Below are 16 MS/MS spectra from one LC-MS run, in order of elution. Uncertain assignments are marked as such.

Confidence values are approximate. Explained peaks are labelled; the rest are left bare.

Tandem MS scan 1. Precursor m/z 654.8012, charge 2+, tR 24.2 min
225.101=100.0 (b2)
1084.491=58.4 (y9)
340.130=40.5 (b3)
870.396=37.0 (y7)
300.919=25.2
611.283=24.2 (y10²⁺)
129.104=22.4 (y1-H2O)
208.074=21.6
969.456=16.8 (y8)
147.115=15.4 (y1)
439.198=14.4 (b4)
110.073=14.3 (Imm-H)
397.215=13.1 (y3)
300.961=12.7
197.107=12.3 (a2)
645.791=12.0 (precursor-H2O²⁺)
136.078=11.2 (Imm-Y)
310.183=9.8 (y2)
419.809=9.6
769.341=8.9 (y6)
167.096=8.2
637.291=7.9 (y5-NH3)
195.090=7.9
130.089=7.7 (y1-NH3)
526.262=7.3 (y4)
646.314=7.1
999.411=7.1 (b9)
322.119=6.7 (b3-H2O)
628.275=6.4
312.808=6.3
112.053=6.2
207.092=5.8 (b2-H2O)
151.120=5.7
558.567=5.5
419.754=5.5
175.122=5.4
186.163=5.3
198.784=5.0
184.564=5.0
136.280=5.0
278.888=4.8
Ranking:
* SHDVTN[+0.9840]QESYK (prob. 0.85)
* SHDVTNQ[+0.9840]ESYK (prob. 0.15)
Matched intensity: 74%
Taxon: Brochothrix thermosphacta
Neutral mass: 1307.588 Da

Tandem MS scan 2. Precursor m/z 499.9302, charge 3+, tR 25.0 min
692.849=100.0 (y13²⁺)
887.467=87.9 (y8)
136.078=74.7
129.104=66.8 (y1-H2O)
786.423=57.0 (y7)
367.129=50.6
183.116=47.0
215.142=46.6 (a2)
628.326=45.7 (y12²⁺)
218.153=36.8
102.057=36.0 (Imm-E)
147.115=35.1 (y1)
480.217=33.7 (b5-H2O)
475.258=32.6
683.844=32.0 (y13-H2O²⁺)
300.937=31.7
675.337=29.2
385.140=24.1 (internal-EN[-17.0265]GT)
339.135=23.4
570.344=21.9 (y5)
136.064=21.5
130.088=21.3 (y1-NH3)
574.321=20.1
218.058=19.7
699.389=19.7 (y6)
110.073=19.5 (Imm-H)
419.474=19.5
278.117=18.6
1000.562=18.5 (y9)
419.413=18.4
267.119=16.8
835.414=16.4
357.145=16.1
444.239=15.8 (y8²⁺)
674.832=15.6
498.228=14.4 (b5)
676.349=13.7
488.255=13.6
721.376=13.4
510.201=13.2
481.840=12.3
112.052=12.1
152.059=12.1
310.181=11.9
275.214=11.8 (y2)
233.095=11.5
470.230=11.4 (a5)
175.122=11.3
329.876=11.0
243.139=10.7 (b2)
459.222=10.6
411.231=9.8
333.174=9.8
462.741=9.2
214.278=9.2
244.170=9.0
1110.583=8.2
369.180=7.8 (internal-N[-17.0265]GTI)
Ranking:
* IEN[-17.0265]GTITSETGHKK (prob. 0.70)
* something else (prob. 0.30)
Neutral mass: 1496.769 Da

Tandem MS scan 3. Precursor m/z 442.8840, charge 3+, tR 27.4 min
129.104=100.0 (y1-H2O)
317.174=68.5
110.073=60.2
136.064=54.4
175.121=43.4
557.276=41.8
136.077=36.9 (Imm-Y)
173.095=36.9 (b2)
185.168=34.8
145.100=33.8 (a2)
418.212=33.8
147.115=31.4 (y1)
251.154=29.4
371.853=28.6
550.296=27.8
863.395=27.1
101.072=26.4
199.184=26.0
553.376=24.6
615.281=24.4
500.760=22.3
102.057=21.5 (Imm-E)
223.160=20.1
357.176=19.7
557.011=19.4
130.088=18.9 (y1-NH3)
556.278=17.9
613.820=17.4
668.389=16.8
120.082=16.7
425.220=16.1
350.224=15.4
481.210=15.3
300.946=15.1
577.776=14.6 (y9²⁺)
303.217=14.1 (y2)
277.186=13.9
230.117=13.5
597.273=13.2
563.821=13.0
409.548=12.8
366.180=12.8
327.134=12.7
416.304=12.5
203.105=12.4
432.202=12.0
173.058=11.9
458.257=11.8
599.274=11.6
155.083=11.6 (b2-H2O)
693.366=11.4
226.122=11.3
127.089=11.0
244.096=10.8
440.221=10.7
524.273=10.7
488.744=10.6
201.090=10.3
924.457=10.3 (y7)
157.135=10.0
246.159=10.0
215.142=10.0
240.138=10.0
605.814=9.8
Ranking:
* TATEDYEDVRK (prob. 0.65)
* something else (prob. 0.35)
Neutral mass: 1325.630 Da

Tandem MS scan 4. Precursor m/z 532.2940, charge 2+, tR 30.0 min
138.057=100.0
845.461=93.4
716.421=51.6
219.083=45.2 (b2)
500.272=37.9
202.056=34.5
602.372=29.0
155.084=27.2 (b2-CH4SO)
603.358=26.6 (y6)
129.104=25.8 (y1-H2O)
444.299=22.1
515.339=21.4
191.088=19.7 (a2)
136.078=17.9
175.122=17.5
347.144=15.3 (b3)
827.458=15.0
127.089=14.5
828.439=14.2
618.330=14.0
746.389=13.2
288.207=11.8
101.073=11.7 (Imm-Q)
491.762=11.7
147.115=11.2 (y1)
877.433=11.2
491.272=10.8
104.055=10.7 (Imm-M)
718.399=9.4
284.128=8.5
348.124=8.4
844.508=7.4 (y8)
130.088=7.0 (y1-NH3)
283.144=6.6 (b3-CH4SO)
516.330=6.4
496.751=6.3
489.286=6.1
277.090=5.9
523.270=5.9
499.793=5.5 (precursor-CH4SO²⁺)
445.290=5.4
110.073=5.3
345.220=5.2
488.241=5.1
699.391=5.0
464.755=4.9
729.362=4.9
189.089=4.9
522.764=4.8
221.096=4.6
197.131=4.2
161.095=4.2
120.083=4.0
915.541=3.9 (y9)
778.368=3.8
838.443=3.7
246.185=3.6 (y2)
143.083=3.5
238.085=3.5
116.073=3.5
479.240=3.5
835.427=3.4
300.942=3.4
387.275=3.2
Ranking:
* M[+15.9949]AQISAAQVK with an M+1 precursor (prob. 0.99)
Matched intensity: 25%
Taxon: Brochothrix thermosphacta
Neutral mass: 1062.573 Da (M+1 peak)

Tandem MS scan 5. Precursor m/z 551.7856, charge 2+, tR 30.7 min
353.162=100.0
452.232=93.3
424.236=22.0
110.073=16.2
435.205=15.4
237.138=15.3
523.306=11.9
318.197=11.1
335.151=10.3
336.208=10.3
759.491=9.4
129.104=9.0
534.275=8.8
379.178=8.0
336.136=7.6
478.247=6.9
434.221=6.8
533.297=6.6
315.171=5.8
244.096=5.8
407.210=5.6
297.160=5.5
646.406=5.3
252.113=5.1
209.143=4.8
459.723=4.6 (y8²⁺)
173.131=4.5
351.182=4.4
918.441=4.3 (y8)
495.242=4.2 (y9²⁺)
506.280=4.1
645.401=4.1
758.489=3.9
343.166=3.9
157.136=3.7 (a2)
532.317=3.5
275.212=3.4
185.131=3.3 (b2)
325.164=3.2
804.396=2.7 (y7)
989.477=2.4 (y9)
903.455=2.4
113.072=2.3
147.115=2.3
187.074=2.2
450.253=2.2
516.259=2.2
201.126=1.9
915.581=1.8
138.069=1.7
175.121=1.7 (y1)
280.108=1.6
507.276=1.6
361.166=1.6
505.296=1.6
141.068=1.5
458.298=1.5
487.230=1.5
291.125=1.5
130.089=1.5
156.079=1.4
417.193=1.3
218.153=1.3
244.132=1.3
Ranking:
* IANGDDDKVR (prob. 0.50)
* something else (prob. 0.50)
Neutral mass: 1101.557 Da

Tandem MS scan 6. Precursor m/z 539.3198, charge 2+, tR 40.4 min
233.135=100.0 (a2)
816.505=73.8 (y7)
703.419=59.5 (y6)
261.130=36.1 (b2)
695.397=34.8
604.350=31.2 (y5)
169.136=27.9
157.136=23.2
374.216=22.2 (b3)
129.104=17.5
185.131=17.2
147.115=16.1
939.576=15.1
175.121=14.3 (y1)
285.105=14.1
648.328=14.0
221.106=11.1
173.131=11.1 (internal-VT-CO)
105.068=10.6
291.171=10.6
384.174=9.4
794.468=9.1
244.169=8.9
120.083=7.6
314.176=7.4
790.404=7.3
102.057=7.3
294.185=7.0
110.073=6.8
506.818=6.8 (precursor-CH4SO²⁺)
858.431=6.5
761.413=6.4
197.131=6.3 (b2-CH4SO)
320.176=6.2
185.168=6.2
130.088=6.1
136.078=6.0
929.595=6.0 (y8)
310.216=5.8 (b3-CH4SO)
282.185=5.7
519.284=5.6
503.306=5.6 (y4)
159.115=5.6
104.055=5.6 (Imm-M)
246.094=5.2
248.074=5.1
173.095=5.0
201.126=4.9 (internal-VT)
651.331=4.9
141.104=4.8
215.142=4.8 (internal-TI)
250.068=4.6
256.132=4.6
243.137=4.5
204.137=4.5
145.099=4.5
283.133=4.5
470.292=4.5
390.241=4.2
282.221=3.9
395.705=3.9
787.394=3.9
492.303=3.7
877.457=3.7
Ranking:
* M[+15.9949]IIVTNTIR with an M+1 precursor (prob. 0.99)
Matched intensity: 49%
Taxon: Brochothrix thermosphacta
Neutral mass: 1076.625 Da (M+1 peak)

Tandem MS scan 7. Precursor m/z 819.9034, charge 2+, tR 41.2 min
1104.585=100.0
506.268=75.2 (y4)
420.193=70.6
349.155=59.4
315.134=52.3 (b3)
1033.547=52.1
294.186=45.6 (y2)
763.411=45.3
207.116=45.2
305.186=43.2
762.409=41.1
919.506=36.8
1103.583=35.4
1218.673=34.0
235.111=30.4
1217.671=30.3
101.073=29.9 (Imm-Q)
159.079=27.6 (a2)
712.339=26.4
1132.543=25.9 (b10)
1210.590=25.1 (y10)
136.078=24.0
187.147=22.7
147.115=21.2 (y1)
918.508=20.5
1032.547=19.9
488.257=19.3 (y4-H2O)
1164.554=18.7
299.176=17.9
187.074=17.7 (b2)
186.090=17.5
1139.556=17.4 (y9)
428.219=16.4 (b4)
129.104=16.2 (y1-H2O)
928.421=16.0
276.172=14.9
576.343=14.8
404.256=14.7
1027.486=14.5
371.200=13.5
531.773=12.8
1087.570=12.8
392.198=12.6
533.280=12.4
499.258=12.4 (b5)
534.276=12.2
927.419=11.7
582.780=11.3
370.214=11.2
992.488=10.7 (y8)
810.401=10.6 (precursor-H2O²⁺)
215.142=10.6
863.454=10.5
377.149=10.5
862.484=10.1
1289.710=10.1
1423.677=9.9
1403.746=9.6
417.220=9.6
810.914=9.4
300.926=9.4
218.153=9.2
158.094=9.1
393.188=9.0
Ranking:
* DAQIAFEKNDPDFK with an M+1 precursor (prob. 0.99)
Matched intensity: 28%
Taxon: Brochothrix thermosphacta
Neutral mass: 1637.792 Da (M+1 peak)

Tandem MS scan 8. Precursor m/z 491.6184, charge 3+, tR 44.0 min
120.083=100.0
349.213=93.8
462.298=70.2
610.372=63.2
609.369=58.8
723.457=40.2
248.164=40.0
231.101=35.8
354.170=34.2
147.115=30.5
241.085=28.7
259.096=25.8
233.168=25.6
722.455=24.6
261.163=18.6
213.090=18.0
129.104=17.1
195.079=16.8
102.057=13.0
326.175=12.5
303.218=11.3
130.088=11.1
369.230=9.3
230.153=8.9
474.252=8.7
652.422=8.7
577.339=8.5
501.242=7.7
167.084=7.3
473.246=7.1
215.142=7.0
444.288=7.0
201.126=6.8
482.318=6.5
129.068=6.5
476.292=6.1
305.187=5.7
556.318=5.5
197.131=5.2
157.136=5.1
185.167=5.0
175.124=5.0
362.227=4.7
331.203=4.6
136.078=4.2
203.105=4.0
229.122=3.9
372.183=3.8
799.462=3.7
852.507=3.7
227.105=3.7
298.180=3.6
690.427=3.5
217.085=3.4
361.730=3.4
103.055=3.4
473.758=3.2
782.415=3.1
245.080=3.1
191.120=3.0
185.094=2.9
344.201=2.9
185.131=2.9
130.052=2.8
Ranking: no confident match
Neutral mass: 1471.833 Da

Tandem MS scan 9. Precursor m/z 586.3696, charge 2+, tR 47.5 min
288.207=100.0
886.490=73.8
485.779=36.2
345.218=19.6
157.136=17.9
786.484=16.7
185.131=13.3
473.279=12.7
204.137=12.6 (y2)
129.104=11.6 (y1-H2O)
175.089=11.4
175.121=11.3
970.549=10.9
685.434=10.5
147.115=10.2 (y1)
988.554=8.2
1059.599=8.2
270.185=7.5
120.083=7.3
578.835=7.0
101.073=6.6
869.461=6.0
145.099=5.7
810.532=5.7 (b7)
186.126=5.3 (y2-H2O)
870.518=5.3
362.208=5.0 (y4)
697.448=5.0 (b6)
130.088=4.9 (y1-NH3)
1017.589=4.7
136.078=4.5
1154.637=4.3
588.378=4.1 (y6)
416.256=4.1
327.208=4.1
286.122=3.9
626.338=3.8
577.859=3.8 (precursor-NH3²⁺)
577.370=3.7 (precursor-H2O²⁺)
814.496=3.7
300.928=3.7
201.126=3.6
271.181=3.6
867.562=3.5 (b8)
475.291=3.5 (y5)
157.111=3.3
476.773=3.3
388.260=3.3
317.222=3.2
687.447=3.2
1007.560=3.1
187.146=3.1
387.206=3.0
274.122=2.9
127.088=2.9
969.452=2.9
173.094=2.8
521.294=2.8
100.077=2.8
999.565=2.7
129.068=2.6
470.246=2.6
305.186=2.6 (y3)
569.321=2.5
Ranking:
* [+57.0215]-RLGLSLLGTGK (prob. 0.30)
* [+57.0215]-RLGISLLGTGK (prob. 0.05)
* something else (prob. 0.65)
Neutral mass: 1170.725 Da

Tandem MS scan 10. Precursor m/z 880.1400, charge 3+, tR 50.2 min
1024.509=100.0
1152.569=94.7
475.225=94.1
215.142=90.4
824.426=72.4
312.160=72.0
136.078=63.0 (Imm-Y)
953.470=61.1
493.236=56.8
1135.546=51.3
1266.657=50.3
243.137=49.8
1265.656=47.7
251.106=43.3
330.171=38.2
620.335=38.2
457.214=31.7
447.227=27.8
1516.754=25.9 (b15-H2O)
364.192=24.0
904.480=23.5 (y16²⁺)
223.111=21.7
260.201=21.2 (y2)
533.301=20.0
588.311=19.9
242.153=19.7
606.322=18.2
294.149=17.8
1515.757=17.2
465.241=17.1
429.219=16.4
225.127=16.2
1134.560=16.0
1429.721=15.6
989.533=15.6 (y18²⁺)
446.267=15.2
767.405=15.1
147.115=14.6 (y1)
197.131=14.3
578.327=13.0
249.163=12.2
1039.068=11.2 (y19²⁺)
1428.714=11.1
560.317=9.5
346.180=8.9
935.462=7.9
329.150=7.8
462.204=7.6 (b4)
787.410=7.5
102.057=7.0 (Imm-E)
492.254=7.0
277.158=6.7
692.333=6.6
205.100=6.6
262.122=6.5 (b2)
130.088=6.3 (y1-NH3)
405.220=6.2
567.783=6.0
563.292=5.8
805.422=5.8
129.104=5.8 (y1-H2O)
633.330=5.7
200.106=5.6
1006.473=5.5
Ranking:
* FNEAVVGLPGGC[+57.0215]YLGPRPIDQHIK with an M+1 precursor (prob. 0.80)
* something else (prob. 0.20)
Neutral mass: 2637.398 Da (M+1 peak)

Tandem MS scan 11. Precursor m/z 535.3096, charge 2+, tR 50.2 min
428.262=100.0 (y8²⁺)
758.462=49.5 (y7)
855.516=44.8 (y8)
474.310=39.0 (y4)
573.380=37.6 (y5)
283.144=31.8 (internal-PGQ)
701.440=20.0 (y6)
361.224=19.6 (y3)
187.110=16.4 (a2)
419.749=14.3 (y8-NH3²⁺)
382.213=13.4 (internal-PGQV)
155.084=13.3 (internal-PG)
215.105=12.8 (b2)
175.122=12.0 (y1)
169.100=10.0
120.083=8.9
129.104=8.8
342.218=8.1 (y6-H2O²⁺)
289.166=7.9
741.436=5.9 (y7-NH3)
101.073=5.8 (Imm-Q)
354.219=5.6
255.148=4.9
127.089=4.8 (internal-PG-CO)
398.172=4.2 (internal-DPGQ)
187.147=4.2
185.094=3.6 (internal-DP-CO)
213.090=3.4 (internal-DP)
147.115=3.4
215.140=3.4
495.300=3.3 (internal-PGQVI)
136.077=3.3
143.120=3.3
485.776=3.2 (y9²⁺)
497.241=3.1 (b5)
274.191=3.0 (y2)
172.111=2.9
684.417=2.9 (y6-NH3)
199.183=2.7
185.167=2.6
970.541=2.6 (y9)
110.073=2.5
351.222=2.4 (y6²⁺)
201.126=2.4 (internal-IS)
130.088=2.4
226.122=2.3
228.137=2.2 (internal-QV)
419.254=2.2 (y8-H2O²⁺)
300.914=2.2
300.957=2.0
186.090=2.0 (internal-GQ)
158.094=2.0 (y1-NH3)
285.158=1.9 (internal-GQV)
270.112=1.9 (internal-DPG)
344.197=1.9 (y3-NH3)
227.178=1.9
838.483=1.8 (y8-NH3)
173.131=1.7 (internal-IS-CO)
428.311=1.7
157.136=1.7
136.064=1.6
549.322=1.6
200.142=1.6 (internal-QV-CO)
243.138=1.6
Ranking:
* VDPGQVISVR (prob. 0.99)
Matched intensity: 84%
Taxon: Brochothrix thermosphacta
Neutral mass: 1068.605 Da

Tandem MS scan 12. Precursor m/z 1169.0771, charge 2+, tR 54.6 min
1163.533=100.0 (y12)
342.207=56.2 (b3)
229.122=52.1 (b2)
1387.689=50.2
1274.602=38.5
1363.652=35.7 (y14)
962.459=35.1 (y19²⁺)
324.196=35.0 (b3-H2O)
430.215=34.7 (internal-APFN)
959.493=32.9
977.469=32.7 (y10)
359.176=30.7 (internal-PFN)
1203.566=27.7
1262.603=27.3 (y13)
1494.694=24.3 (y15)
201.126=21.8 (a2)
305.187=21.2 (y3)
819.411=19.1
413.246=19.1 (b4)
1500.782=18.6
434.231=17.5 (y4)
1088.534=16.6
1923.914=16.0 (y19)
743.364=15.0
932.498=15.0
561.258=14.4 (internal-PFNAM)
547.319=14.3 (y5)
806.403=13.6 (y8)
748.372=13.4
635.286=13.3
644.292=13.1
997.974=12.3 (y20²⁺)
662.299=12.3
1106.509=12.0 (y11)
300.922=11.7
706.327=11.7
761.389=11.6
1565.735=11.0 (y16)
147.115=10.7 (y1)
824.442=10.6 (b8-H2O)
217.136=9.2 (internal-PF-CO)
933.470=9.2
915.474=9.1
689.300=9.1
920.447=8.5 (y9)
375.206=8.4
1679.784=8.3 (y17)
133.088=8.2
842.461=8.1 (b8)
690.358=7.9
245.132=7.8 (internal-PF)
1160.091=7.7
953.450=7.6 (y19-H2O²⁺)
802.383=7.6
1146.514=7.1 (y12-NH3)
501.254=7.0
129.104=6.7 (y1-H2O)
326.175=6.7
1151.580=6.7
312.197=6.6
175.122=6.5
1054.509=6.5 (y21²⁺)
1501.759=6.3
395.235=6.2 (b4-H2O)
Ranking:
* EVLAPFNAMTVGEGNGSDIESAK with an M+1 precursor (prob. 0.99)
Matched intensity: 63%
Neutral mass: 2336.140 Da (M+1 peak)

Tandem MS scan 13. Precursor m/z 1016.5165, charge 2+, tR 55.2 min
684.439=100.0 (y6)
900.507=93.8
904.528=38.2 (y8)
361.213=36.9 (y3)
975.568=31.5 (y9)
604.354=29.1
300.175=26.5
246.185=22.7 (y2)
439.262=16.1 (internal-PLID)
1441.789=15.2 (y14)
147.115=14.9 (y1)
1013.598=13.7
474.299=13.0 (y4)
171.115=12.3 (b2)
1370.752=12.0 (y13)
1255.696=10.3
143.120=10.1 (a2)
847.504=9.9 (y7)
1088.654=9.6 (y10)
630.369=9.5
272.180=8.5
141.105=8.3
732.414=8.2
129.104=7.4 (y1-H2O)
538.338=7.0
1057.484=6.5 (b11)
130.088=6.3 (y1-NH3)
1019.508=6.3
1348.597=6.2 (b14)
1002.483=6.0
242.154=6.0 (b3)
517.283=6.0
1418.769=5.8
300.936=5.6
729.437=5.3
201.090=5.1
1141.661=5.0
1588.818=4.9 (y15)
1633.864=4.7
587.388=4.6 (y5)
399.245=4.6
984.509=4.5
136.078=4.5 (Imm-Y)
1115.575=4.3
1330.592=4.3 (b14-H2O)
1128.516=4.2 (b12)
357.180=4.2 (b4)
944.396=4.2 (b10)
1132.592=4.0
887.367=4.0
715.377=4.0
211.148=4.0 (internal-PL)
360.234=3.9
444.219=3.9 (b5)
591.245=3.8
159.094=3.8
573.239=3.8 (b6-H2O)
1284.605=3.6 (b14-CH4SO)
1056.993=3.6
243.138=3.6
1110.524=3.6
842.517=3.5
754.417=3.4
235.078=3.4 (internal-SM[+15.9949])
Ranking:
* GLADSM[+15.9949]AN[-17.0265]GQLAGYPLIDVK (prob. 0.50)
* GLADSM[+15.9949]ANGQ[-17.0265]LAGYPLIDVK (prob. 0.25)
* something else (prob. 0.25)
Neutral mass: 2031.018 Da

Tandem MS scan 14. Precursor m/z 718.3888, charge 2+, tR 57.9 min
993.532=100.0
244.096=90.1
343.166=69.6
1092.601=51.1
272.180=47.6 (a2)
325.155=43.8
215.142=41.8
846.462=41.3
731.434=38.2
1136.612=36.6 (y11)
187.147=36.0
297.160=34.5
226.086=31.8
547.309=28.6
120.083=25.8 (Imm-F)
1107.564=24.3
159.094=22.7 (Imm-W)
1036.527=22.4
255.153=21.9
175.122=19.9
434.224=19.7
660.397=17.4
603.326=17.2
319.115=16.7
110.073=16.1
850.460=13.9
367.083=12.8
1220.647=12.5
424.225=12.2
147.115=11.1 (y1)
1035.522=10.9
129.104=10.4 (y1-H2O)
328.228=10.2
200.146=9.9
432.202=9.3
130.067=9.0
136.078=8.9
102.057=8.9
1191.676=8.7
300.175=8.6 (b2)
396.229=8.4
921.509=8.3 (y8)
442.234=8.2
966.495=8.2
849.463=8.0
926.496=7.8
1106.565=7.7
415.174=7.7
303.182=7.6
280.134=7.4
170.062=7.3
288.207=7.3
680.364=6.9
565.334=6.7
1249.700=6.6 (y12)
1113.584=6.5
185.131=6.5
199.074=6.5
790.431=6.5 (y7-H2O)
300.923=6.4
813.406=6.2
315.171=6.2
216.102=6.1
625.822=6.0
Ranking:
* WLGGTLT[+27.9949]NFGTIK (prob. 0.30)
* WLGGTLTNFGT[+27.9949]IK (prob. 0.05)
* something else (prob. 0.65)
Neutral mass: 1434.763 Da

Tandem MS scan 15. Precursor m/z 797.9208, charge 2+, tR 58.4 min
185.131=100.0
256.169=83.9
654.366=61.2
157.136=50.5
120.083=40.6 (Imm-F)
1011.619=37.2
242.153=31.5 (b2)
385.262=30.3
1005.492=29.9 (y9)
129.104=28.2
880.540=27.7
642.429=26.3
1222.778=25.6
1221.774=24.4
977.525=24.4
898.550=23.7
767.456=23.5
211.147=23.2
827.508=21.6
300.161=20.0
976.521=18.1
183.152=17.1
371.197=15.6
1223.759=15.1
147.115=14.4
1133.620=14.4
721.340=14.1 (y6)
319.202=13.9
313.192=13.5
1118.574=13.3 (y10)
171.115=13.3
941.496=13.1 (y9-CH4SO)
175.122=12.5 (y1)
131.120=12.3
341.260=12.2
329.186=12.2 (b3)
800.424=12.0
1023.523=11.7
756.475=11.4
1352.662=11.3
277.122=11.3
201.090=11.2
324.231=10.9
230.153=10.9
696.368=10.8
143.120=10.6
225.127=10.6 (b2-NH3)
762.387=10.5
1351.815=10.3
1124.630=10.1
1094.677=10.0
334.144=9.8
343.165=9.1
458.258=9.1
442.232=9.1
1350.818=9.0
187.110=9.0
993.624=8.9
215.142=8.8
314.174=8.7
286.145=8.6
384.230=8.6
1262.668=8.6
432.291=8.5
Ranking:
* LQSFLGNILDNM[+15.9949]GR with an M+1 precursor (prob. 0.85)
* something else (prob. 0.15)
Matched intensity: 14%
Taxon: Brochothrix thermosphacta
Neutral mass: 1593.827 Da (M+1 peak)

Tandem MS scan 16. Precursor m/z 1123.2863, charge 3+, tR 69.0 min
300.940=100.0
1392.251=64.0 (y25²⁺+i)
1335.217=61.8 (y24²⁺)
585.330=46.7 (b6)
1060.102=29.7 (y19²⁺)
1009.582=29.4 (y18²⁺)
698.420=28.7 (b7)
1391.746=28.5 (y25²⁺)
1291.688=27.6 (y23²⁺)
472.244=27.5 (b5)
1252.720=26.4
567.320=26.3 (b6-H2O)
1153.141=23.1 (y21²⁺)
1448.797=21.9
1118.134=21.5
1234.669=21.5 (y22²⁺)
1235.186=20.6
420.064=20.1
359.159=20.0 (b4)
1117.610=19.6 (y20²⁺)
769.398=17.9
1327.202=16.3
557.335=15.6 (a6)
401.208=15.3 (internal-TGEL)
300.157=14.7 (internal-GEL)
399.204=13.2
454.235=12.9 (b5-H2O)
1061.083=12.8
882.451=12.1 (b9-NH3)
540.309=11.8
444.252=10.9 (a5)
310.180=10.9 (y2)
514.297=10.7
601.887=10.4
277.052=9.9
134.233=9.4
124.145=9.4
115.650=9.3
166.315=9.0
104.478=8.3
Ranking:
* ATGELLISNYADTPAIDVISVLRPYEAAIYK with an M+1 precursor (prob. 0.90)
Matched intensity: 60%
Neutral mass: 3366.837 Da (M+1 peak)

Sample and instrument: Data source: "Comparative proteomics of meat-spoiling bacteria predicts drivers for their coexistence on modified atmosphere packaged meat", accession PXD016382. Sample conditions: material: bacterial cells; medium: meat simulation medium; time: exponential growth phase. Protease for the digest: trypsin. Peptides were fragmented with HCD and the spectra were recorded on Q Exactive HF-X.